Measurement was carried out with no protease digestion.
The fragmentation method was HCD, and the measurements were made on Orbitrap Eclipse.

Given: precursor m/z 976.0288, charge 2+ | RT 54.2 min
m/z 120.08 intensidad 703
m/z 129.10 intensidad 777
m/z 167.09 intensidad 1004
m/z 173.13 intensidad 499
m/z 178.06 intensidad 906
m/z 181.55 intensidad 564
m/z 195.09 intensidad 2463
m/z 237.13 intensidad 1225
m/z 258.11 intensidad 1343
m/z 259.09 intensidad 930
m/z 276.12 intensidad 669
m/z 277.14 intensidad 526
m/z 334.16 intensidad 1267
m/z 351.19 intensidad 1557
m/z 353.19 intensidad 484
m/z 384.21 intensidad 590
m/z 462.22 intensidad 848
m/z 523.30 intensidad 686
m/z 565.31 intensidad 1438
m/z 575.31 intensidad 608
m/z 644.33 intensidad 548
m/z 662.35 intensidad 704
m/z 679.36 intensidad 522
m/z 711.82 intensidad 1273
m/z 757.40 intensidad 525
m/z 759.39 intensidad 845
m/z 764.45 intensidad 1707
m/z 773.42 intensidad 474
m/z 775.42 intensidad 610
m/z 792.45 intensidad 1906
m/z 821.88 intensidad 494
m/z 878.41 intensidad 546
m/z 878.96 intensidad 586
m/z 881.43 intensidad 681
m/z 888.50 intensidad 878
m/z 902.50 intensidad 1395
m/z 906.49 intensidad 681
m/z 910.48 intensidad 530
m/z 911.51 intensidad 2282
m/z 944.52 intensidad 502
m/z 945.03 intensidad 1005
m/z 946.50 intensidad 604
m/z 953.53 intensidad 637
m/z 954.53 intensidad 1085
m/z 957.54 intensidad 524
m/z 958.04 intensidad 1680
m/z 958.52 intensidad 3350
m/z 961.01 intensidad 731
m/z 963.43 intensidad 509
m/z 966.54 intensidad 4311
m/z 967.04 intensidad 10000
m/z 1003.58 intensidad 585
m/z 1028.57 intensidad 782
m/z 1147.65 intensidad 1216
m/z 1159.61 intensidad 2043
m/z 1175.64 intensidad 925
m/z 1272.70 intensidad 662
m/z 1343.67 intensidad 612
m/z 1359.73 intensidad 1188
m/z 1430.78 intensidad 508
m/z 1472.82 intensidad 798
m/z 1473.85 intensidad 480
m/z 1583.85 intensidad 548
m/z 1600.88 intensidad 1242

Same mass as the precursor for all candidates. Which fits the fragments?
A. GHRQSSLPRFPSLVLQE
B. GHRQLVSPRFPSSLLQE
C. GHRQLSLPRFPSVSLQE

Chosen: C (GHRQLSLPRFPSVSLQE). b and y ion matches: 6 for A, 8 for B and 14 for C.

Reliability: 0.99
Annotated peaks:
120.08	imm(F)
167.09	a2
195.09	b2
258.11	y2-H2O
259.09	y2-NH3
276.12	y2
334.16	b3-NH3
351.19	b3
462.22	b4-NH3
523.30	b9^2+
575.31	y5
644.33	y6-H2O
662.35	b6-NH3
679.36	b6
759.39	y7
773.42	b14-NH3^2+
775.42	b7-NH3
792.45	b7
902.50	b16^2+
967.04	parent-H2O^2+
1028.57	b9-NH3
1159.61	y10
1175.64	b10-NH3
1272.70	y11
1359.73	y12
1472.82	y13
1583.85	y14-NH3
1600.88	y14